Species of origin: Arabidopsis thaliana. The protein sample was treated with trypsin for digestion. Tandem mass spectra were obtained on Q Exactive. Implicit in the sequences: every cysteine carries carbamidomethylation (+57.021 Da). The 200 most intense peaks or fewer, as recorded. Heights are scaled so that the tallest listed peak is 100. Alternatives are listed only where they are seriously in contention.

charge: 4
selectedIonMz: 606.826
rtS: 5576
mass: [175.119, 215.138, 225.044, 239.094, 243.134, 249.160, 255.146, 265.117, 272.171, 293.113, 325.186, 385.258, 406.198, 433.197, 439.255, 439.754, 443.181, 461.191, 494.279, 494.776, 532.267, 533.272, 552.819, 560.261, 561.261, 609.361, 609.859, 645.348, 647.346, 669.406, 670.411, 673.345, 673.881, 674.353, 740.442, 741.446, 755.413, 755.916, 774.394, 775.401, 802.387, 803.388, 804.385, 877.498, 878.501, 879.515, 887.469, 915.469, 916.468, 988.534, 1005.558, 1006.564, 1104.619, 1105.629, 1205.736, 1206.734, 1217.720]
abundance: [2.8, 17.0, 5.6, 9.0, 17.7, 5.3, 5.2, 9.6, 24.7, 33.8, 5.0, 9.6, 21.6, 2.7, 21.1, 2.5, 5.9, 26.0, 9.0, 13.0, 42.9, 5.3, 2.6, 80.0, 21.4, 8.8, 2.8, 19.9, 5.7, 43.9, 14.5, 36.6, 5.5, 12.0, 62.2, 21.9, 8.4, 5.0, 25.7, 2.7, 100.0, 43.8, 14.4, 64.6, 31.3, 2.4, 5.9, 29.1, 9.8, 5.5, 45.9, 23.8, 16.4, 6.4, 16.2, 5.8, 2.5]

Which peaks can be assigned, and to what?
y1	175.119
int. IE-CO	215.138
int. IE	243.134
y2-NH3	255.146
int. YE-CO	265.117
y2	272.171
int. YE	293.113
y3	385.258
int. ELY	406.198
a4	433.197
y8²⁺	439.255
y8²⁺+i	439.754
b4-H2O	443.181
b4	461.191
y9-NH3²⁺	494.776
a5	532.267
a5+i	533.272
y10²⁺	552.819
b5	560.261
b5+i	561.261
y11²⁺	609.361
y11²⁺+i	609.859
a6	645.348
y6	669.406
y6+i	670.411
b6	673.345
y12²⁺	673.881
b6+i	674.353
y7	740.442
y7+i	741.446
y13²⁺	755.413
y13²⁺+i	755.916
b13²⁺	774.394
b7	802.387
b7+i	803.388
b7+2i	804.385
y8	877.498
y8+i	878.501
b8	915.469
b8+i	916.468
y9-NH3	988.534
y9	1005.558
y9+i	1006.564
y10	1104.619
y10+i	1105.629
y11	1217.720

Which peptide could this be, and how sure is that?
RGCSVIELYELVQHAGNILPR
Estimated probability: 99%